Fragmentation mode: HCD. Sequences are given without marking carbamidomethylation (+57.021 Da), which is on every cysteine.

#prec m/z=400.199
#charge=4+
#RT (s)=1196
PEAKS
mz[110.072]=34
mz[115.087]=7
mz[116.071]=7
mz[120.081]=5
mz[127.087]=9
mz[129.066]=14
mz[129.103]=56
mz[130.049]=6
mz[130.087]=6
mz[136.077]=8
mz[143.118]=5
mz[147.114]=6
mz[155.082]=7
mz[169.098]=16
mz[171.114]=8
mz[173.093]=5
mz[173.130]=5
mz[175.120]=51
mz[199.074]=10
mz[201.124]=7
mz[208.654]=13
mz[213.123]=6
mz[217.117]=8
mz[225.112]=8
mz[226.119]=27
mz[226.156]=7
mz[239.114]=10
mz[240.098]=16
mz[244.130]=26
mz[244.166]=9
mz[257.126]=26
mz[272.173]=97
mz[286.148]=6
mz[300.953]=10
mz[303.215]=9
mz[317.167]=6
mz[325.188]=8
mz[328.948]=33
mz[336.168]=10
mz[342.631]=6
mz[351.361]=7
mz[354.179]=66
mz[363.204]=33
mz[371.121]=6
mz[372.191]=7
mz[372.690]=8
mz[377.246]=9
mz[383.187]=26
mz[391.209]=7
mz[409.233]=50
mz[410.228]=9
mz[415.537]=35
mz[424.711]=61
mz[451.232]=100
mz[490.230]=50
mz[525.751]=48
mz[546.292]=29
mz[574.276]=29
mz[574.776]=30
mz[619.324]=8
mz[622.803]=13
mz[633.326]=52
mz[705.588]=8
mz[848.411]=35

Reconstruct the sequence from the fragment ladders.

The precursor, m/z 400.199 with charge state 4+, has neutral mass 1596.767 Da.

y series, C-terminal residue first, counted from water plus a proton (19.018):
y1 175.120: +156.102 = R
y2 272.173: +97.053 = P
y3 409.233: +137.060 = H
y4 546.292: +137.059 = H
y5 633.326: +87.034 = S
y7 848.411: +215.085 = maybe N + T, or Q + S; order not shown
Spacing between the final y ion and MH+: 749.36 = unidentified residues

b ladder, starting at 1.007 for a proton, read from the N-terminus:
b2 257.126: +256.119 = a gap consistent with Q + Q
b3 354.179: +97.053 = P
b4 451.232: +97.053 = P
b6 619.324: +168.092 = maybe A + P; order not shown

b 619.324 plus y 848.411 differs from the neutral mass plus two protons by 131.05 = M

Reading, N- to C-terminus: <gap 256.119>PP<gap 168.092>M<gap 215.085>SHHPR (unresolved stretches are given as masses).

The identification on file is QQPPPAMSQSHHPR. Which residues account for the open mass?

256.119: QQ, 256.117 by calculation
168.092: PA, 168.090 by calculation
215.085: SQ, 215.091 by calculation
Whole peptide: calculated 1596.758 Da, measured 1596.767.

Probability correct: 0.99
Identified fragments:
110.072  imm(H)
169.098  int. PA
175.120  y1
226.119  int. QP
239.114  b2-H2O
240.098  b2-NH3
257.126  b2
272.173  y2
317.167  y5^2+
336.168  b3-H2O
354.179  b3
363.204  int. PPPA
372.191  y6-H2O^2+
383.187  y10^3+
409.233  y3
415.537  y11^3+
424.711  y7^2+
451.232  b4
490.230  y8^2+
525.751  y9^2+
546.292  y4
574.276  y10^2+
574.776  y10^2+ M+1
619.324  b6
622.803  y11^2+
633.326  y5
848.411  y7